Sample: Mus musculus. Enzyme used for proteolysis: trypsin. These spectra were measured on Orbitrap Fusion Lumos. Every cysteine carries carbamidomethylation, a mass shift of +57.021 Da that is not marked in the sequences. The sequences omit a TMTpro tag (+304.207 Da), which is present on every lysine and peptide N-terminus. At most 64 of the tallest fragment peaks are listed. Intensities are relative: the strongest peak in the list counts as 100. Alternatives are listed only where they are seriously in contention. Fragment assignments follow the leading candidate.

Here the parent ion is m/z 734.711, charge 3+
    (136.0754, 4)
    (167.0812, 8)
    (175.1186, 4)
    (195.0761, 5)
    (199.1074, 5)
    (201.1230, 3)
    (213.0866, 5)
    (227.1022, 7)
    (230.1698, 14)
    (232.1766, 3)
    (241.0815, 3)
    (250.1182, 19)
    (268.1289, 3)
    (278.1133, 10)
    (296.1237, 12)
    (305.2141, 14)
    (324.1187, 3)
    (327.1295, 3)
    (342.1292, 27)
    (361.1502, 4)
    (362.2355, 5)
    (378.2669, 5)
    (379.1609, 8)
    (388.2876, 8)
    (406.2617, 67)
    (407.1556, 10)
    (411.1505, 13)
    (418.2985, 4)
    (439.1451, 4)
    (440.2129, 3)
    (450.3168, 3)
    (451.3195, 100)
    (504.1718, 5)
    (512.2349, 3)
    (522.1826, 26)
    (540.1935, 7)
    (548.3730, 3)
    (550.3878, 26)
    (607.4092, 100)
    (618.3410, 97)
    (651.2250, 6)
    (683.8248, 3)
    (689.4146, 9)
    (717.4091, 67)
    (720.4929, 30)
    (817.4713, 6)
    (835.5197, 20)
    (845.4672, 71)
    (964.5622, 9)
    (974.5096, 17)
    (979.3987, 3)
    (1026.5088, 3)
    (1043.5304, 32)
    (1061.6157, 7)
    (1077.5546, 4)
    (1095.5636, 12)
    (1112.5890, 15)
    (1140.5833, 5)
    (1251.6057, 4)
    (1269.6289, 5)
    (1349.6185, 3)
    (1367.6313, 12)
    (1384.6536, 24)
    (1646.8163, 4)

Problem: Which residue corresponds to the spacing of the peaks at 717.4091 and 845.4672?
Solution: A residue mass of 128.0586, that of glutamine (Q), matches the observed gap of 128.0581.

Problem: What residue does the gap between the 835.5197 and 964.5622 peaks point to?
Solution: They sit 129.0425 apart, and that matches glutamate (E) (residue mass 129.0426).

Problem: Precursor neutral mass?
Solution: Taking the proton mass 1.00728 off the m/z and then multiplying by 3 gives 2201.111 Da.

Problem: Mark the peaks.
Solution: y1 +K = 451.3195, y2 +V = 550.3878, y3 +G = 607.4092, y4 +L = 720.4929, y5 +D = 835.5197, y6 +E = 964.5622, y7 +P = 1061.6157, b1 +T = 406.2617, b3 +PD = 618.3410, b4 +V = 717.4091, b5 +Q = 845.4672, b6 +E = 974.5096, b7-H3PO4 = 1043.5304, b8-H3PO4 = 1140.5833, b9-H3PO4 = 1269.6289, b10-H3PO4 = 1384.6536, a1 = 378.2669, a4 = 689.4146, a5 = 817.4713, internal PE-CO = 199.1074, internal PD = 213.0866, internal PE = 227.1022, internal PED-H2O = 324.1187, internal PED = 342.1292, internal PDVQ = 440.2129, internal PEDLG = 512.2349, cleaved tag = 305.2141

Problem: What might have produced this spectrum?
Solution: TPDVQES[Phospho]PEDLGVK - 99%

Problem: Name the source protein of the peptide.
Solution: Ubiquitin carboxyl-terminal hydrolase 16 (Usp16, Q99LG0), residues 525 to 538.

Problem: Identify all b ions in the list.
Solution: b1, b3, b4, b5 and b6.

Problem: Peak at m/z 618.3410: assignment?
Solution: The ion observed at m/z 618.3410 is b3. It represents the first 3 residues (TPD), charge 1+.

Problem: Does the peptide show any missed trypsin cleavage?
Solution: None.